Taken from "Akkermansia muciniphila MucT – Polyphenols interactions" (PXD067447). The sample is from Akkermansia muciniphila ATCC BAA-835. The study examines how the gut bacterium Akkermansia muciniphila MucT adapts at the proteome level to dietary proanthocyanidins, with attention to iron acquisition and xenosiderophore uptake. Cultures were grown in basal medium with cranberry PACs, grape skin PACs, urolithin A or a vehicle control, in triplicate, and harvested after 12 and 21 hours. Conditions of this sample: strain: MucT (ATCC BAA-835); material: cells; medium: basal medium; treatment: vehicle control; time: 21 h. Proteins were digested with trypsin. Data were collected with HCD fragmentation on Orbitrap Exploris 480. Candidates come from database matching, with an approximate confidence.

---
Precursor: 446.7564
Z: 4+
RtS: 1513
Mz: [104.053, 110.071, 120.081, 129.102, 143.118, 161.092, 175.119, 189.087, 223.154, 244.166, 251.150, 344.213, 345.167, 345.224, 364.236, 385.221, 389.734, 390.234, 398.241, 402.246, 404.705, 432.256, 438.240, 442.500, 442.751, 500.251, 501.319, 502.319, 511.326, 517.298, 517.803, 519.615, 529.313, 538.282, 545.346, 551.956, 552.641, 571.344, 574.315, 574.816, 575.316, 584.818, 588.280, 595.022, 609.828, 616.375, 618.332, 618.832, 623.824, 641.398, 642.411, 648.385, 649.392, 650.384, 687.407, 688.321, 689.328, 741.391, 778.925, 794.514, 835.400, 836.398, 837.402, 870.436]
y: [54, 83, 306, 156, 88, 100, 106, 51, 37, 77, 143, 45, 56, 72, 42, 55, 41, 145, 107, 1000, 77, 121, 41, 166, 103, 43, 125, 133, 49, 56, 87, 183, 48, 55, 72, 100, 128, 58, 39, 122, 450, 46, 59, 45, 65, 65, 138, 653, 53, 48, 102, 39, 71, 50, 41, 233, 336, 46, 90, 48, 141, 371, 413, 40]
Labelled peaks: 175.119 y1 | 344.213 y6^2+ | 432.256 y3 | 442.500 prec-17^4+ | 442.751 prec-17^4+ iso1 | 519.615 y14^3+ | 545.346 y4 | 552.641 y15^3+ | 584.818 b11^2+ | 616.375 y5 | 687.407 y6 | 778.925 y14^2+
ID: KVGALRDEVEAAIKER (90%)
Modifications: none
Cleavages seen: 7 of 15
Source protein: Polyribonucleotide nucleotidyltransferase (pnp, B2UNA9)
Location: 268-283
Neutral mass: 1782.996 Da
Order not shown by the fragments: G3-E10, K14-E15
Apparently also in the isolation window: TSDRIDFVGGIR, charge 3, m/z 445.91; its peaks: 189.087 b2 | 345.224 y3 | 402.246 y4 | 648.385 y6 | 688.321 b6